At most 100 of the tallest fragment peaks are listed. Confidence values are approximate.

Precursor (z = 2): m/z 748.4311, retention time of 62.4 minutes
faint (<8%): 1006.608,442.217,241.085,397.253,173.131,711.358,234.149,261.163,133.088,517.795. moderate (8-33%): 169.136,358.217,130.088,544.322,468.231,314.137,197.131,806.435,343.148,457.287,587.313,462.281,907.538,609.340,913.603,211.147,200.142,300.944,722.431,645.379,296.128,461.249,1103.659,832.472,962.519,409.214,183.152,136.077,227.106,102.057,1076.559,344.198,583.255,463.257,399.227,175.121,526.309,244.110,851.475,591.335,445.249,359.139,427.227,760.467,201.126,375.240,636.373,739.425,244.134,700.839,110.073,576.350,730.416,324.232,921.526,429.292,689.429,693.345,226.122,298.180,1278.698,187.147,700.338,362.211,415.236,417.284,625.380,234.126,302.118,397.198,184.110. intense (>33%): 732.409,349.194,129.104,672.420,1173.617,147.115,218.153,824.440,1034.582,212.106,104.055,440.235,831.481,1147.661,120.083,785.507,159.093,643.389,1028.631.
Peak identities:
y1 +K 147.115
y2 +A 218.153
y3 +M 349.194
y4 +I 462.281
y6 +PI 672.420
y7 +L 785.507
y8 +K 913.603
y9 +D 1028.631
y11^2+ +GW 636.373
b4 468.231
b5 +D 583.255
b6 +K 711.358
b7 +L 824.440
b8^2+ +P 461.249
b9 +I 1034.582
b9^2+ 517.795
b10 +I 1147.661
b11 +M 1278.698
y1-H2O 129.104
y1-NH3 130.088
y2-H2O 200.142
y2-NH3 201.126
y4-NH3 445.249
b6-H2O 693.345
b7-H2O 806.435
a2 197.131
a4 440.235
parent-H2O^2+ 739.425
int. LPI 324.232
int. GWD 359.139
int. PIIMA 526.309
Imm-M 104.055
Imm-W 159.093
Peptide call: [Gln->pyro-Glu]-QLGWDKLPIIMAK - 0.99
Formula: C71H114N16O17S
Share of listed intensity explained: 46%
Bond coverage: 10 of 12
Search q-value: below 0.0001
Measured neutral mass: 1494.848 Da
Order not fixed by the main ion series: Q1-L2, G3-W4

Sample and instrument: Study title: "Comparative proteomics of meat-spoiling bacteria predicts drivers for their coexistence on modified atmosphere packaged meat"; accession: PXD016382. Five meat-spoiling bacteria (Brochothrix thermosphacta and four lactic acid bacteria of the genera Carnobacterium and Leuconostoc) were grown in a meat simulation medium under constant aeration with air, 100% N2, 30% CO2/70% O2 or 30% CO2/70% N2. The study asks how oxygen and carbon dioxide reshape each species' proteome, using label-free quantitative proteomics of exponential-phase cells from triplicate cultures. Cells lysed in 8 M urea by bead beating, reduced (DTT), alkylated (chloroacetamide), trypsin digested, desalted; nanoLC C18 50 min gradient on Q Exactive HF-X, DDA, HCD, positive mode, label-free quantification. Experimental condition: material: bacterial cells; medium: meat simulation medium; time: exponential growth phase. enzyme=trypsin. Instrument and fragmentation method: Q Exactive HF-X, HCD.